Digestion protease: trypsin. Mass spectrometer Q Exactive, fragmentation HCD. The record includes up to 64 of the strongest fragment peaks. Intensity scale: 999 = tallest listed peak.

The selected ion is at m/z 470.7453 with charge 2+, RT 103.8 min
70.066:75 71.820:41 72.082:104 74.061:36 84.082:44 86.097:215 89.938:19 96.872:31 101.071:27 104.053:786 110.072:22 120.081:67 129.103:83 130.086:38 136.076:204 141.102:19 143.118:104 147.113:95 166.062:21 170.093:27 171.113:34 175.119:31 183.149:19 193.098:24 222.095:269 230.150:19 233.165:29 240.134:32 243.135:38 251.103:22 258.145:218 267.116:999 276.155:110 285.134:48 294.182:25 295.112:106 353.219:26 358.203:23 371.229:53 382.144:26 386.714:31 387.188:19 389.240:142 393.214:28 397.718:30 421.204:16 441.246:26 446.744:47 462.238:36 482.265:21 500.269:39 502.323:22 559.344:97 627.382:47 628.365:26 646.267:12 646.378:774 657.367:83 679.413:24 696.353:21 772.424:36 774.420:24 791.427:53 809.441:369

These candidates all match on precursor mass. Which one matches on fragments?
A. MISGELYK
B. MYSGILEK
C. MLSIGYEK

B. Matched b and y ions: 3 for A, 9 for B and 4 for C.

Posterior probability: 0.99
Fragment annotation: 147.113 y1; 276.155 y2; 389.240 y3; 502.323 y4; 559.344 y5; 646.378 y6; 809.441 y7; 295.112 b2; 382.144 b3; 129.103 y1-H2O; 130.086 y1-NH3; 258.145 y2-H2O; 371.229 y3-H2O; 628.365 y6-H2O; 791.427 y7-H2O; 267.116 a2; 143.118 GI-CO internal; 171.113 GI internal; 243.135 LE internal; 251.103 YS internal; 84.082 immonium K-NH3; 86.097 immonium L/I; 104.053 immonium M; 136.076 immonium Y